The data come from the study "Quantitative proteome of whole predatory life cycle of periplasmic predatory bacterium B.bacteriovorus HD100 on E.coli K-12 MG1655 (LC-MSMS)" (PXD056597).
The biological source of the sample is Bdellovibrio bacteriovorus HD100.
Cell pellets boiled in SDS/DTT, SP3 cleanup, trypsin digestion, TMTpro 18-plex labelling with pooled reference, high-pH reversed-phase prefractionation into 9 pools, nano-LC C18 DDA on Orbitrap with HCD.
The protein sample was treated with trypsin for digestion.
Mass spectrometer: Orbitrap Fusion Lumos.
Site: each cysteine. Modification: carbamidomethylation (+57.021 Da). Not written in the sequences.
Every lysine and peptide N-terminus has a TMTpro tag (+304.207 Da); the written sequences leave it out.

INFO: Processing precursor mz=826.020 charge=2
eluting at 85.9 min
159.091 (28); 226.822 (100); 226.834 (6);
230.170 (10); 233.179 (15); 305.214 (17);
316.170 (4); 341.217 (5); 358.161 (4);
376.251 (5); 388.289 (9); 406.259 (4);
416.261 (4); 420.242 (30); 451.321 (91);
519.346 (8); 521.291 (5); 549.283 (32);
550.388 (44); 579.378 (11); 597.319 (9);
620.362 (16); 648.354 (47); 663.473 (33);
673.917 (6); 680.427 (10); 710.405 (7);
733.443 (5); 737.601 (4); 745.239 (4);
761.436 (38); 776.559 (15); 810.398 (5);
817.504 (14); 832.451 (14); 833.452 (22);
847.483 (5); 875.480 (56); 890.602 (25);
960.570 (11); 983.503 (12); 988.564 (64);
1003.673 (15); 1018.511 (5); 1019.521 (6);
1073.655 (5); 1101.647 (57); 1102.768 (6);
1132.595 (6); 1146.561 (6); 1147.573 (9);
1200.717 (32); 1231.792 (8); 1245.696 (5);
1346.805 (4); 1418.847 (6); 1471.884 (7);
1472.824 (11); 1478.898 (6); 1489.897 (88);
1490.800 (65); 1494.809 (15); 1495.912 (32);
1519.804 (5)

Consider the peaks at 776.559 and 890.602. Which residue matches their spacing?
Difference 114.043, in line with asparagine (N) (residue mass 114.043).

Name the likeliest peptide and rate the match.
#1 DEVLNLLVK, probability 99%

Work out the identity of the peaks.
* 451.321 = y1
* 550.388 = y2
* 663.473 = y3
* 776.559 = y4
* 890.602 = y5
* 1231.792 = y8
* 420.242 = b1
* 549.283 = b2
* 648.354 = b3
* 761.436 = b4
* 875.480 = b5
* 988.564 = b6
* 1101.647 = b7
* 1200.717 = b8
* 521.291 = a2
* 620.362 = a3
* 733.443 = a4
* 847.483 = a5
* 960.570 = a6
* 1073.655 = a7
* 817.504 = prec-NH3²⁺
* 341.217 = int. LNL
* 305.214 = tag ion

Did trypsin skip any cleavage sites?
Count: 0.